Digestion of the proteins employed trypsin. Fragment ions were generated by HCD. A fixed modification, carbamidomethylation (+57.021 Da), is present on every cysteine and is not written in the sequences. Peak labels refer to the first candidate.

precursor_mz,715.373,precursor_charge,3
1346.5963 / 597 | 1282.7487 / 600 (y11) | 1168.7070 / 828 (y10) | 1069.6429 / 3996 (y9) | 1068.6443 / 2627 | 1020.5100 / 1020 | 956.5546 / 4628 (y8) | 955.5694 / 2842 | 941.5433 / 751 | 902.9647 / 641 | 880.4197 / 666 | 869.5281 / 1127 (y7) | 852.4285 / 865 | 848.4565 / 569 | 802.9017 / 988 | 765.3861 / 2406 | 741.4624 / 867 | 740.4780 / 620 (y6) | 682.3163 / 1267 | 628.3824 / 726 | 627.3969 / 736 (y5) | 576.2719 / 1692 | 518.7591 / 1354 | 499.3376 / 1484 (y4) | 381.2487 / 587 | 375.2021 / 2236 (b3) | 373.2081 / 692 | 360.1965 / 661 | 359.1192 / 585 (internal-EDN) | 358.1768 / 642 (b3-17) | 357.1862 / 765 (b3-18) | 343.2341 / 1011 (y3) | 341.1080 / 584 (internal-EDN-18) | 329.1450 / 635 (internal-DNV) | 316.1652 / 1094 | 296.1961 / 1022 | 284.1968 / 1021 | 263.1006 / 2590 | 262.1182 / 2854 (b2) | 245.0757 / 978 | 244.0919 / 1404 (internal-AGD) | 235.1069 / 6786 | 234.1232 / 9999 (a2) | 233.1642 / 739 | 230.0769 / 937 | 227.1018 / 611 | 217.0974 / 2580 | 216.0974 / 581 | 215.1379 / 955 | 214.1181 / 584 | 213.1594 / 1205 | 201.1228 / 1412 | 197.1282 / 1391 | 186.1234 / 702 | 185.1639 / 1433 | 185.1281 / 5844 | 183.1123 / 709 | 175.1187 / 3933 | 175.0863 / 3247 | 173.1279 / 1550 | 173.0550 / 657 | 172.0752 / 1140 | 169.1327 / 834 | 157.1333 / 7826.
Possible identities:
#1 NFLAGDEDNVISQ(deam)IQRPVK: tentative, 50%
#2 NFLAGDEDNVISQIQ(deam)RPVK: tentative, 45%
Positional isomers that this scan does not fully resolve.